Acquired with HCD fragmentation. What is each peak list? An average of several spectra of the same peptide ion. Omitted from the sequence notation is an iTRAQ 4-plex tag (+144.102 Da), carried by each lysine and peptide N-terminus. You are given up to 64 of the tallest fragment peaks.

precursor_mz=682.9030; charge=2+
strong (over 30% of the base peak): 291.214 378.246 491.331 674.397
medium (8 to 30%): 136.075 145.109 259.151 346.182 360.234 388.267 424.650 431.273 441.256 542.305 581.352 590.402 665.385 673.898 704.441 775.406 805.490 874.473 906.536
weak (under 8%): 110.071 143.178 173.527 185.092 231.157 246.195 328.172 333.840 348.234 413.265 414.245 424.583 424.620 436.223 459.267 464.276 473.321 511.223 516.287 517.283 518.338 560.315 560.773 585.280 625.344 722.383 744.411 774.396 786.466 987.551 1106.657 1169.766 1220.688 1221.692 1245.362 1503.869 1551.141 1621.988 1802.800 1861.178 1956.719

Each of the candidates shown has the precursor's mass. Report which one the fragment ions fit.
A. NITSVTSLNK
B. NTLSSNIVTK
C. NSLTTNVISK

Option C. b and y ions matched in the spectrum: 6 for A, 7 for B and 15 for C.

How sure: 99%
Assignments:
intact tag	145.109
a1	231.157
b1	259.151
y1	291.214
b2-H2O	328.172
b2	346.182
y2-H2O	360.234
y2	378.246
a3	431.273
b3-H2O	441.256
b3	459.267
y3-H2O	473.321
y3	491.331
b4-H2O	542.305
b4	560.315
y4	590.402
p-H2O++	673.898
p-H2O++ 13C	674.397
y5	704.441
b6	775.406
y6	805.490
b7	874.473
y7	906.536
b8	987.551
y9	1106.657